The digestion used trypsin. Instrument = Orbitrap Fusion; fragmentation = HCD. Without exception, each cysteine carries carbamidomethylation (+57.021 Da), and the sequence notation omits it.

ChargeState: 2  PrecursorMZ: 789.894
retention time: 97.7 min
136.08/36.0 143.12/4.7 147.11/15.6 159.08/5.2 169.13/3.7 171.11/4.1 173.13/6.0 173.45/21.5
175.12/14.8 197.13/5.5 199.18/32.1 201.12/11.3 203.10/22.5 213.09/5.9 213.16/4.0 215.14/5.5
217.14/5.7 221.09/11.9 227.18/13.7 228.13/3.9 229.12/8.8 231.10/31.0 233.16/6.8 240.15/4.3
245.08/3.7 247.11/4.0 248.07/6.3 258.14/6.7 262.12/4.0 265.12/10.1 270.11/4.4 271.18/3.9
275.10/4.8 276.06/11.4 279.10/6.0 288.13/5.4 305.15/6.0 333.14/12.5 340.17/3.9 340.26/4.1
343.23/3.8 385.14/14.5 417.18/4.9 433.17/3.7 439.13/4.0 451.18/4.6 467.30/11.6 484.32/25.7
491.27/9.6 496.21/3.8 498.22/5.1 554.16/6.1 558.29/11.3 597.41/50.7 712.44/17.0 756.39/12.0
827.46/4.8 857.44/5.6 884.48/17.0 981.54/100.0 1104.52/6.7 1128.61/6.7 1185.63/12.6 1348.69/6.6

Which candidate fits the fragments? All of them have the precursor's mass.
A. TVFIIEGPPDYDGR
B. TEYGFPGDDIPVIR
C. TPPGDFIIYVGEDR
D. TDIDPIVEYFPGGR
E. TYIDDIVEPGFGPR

Candidate B.

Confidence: 0.99
Peaks accounted for:
136.08 → imm(Y)
169.13 → PV-CO internal
175.12 → y1
197.13 → PV internal
201.12 → DI-CO internal
203.10 → a2
213.09 → b2-H2O
213.16 → VI internal
221.09 → YG internal
229.12 → DI internal
231.10 → b2
270.11 → PGD internal
271.18 → y2-NH3
385.14 → PGDD internal
417.18 → FPGD internal
433.17 → b4-H2O
451.18 → b4
467.30 → y4-NH3
484.32 → y4
491.27 → y9++
498.22 → PGDDI internal
597.41 → y5
712.44 → y6
827.46 → y7
884.48 → y8
981.54 → y9
1128.61 → y10
1185.63 → y11
1348.69 → y12